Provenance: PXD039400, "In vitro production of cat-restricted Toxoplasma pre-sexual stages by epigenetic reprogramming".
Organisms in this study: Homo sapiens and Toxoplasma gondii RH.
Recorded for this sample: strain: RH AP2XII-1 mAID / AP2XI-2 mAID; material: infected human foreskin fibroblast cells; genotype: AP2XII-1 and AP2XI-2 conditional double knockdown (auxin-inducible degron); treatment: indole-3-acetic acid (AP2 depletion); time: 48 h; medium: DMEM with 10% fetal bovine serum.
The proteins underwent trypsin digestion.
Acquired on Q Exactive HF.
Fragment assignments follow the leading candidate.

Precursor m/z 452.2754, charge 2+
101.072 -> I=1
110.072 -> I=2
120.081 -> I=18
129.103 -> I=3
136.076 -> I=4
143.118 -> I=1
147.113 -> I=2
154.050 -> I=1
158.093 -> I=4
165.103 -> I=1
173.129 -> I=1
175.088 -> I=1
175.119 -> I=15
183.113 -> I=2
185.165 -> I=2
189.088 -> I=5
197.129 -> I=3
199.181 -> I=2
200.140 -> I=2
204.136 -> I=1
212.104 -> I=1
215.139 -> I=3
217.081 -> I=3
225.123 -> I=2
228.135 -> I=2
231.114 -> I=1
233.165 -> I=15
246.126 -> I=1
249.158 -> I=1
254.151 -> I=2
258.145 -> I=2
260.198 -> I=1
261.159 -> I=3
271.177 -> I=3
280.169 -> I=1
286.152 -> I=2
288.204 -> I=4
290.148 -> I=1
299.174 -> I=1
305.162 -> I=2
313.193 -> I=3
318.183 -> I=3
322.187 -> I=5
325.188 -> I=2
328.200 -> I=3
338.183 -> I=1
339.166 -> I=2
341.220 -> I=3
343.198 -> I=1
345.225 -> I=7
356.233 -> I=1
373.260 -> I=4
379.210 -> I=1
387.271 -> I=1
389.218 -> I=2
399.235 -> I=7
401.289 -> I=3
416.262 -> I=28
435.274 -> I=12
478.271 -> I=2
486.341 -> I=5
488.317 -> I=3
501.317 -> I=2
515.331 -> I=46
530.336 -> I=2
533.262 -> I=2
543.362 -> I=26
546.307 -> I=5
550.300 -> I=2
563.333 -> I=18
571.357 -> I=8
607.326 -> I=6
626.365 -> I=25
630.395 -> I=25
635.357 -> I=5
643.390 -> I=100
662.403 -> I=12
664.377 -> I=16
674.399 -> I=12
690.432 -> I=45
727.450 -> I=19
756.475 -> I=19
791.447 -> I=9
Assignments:
ion	m/z
Imm-Q	101.072
Imm-F	120.081
y1-NH3	158.093
y1	175.119
QV-CO internal	200.140
QV internal	228.135
a2	233.165
b2	261.159
y2-NH3	271.177
y2	288.204
QVA internal	299.174
y3-NH3	328.200
LQV internal	341.220
y3	345.225
b3	389.218
y4-NH3	399.235
y4	416.262
y5	515.331
y6-NH3	626.365
y6	643.390
y7	756.475
Shortlist:
- FLQVAGIR [very high, 99%]
Formula: C42H70N12O10
Calculated monoisotopic mass: 902.5338 Da
Mass error: +2.7 ppm
Matched intensity: 49%
Bonds covered: 7 of 7
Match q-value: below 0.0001
Species: Toxoplasma gondii